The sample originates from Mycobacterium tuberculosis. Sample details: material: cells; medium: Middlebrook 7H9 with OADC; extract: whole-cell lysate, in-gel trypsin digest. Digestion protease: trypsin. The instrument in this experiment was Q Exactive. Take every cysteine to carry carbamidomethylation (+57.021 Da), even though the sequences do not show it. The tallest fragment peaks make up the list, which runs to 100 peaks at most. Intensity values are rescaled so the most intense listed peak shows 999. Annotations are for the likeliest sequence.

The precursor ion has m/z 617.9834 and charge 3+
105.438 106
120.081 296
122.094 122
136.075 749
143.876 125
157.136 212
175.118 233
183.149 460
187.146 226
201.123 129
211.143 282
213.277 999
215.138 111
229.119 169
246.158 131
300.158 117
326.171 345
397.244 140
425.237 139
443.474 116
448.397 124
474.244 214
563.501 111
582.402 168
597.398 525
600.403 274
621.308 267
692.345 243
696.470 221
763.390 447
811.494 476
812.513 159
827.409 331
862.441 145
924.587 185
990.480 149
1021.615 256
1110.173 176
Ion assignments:
mz,ion
175.118,y1
474.244,y4
621.308,y5
692.345,y6
763.390,y7
862.441,y8
300.158,b3
827.409,b8
990.480,b9
120.081,F immonium
136.075,Y immonium
Peptide call: DAIDKVNAYVAAFNQGR
Reliability: high, 98%
Chemical formula: C81H126N24O26
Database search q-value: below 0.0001
Source protein: Uncharacterized protein Rv2240c (Rv2240c, P9WLG7)
Species: Mycobacterium tuberculosis
Neutral mass: 1850.928 Da
Order not fixed by the main ion series: D1-I3, D4-A8, N14-G16